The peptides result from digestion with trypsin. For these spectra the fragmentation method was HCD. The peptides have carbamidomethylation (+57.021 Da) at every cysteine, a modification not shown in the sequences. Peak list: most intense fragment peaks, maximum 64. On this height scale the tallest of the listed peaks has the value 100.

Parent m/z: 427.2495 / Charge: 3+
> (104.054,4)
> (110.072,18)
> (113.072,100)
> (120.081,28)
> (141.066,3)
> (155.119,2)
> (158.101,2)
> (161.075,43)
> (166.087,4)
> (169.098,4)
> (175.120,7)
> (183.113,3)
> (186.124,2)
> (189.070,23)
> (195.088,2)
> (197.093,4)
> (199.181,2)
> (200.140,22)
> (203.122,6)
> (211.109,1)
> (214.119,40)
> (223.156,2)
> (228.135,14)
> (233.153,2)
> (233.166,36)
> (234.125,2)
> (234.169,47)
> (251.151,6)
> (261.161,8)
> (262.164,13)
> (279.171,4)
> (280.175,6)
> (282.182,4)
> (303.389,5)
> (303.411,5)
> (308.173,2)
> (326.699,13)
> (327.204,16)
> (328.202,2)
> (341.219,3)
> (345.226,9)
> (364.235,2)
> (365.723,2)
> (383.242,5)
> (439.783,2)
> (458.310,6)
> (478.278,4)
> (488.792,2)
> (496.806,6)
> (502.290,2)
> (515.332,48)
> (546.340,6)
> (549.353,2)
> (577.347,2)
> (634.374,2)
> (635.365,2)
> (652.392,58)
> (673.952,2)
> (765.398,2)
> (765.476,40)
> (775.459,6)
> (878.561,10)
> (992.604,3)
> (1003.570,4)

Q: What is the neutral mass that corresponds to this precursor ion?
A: 1278.727 Da, calculated as (m/z − 1.00728) × 3.

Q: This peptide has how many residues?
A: Residues: 12.

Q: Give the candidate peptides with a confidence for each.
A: {"GMVNILHGIGLR": "almost certain, 99%"}

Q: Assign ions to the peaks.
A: 104.054 = imm M; 110.072 = imm H; 161.075 = a2; 175.120 = y1; 186.124 = internal-VN-28; 189.070 = b2; 195.088 = internal-HG; 200.140 = internal-NI-28; 214.119 = internal-VN; 223.156 = internal-LH-28; 228.135 = internal-NI; 251.151 = internal-LH; 308.173 = internal-LHG; 326.699 = y6^2+; 327.204 = internal-VNI; 328.202 = y3-17; 341.219 = internal-NIL; 345.226 = y3; 364.235 = internal-ILH; 383.242 = y7^2+; 439.783 = y8^2+; 458.310 = y4; 478.278 = internal-NILH; 496.806 = y9^2+; 515.332 = y5; 546.340 = y10^2+; 635.365 = y6-17; 652.392 = y6; 765.476 = y7; 878.561 = y8; 992.604 = y9

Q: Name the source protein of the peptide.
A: Alpha-aminoadipic semialdehyde synthase, mitochondrial (BEST:CK02318, Q6NP53), residues 192 to 203; number of other genes with the same peptide: 1.